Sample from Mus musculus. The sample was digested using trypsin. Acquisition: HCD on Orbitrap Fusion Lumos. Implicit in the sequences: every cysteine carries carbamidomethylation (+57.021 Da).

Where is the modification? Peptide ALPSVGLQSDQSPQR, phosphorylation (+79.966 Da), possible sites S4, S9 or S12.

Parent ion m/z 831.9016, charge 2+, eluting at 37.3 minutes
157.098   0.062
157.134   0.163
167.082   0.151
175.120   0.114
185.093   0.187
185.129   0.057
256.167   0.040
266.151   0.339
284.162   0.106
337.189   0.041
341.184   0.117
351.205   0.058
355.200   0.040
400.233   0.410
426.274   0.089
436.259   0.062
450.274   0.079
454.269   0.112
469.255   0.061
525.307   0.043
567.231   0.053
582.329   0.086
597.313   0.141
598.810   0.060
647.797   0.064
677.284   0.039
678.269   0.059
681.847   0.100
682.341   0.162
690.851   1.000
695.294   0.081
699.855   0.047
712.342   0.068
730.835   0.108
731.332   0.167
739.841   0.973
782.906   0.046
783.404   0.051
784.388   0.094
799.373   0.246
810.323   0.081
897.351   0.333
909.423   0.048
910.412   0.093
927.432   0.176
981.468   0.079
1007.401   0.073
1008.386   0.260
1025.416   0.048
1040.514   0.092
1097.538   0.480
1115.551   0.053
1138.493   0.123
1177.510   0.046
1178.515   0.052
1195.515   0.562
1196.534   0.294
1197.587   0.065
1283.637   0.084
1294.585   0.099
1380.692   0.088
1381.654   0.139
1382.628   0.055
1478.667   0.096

With the modification on S12 there is a fit to y4 at 567.231, y5 at 695.294 and y6 at 810.323; with it on S9 there is not. y7 at 897.351, y9 at 1138.493 and y10 at 1195.515 can be explained by S12 but not by S4. The site turns out to be S12: ALPSVGLQSDQS(+79.97)PQR.

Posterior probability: 0.99
Interpreted peaks: 157.098 -> internal VG | 157.134 -> a2 | 167.082 -> internal PS-H2O | 175.120 -> y1 | 185.093 -> internal PS | 185.129 -> b2 | 266.151 -> internal PSV-H2O | 284.162 -> internal PSV | 341.184 -> internal PSVG | 351.205 -> b4-H2O | 400.233 -> y3 | 450.274 -> b5-H2O | 454.269 -> internal PSVGL | 469.255 -> y4-H3PO4 | 525.307 -> b6 | 567.231 -> y4 | 582.329 -> internal PSVGLQ | 597.313 -> y5-H3PO4 | 598.810 -> y11-H3PO4++ | 647.797 -> y11++ | 677.284 -> y5-H2O | 678.269 -> y5-NH3 | 690.851 -> y13-H3PO4++ | 695.294 -> y5 | 712.342 -> y6-H3PO4 | 730.835 -> y13-H2O++ | 731.332 -> y13-NH3++ | 739.841 -> y13++ | 782.906 -> p-H3PO4++ | 783.404 -> p-H3PO4++ iso1 | 799.373 -> y7-H3PO4 | 810.323 -> y6 | 897.351 -> y7 | 927.432 -> y8-H3PO4 | 1007.401 -> y8-H2O | 1008.386 -> y8-NH3 | 1025.416 -> y8 | 1040.514 -> y9-H3PO4 | 1097.538 -> y10-H3PO4 | 1138.493 -> y9 | 1177.510 -> y10-H2O | 1178.515 -> y10-H2O iso1 | 1195.515 -> y10 | 1283.637 -> y12-H3PO4 | 1294.585 -> y11 | 1380.692 -> y13-H3PO4 | 1478.667 -> y13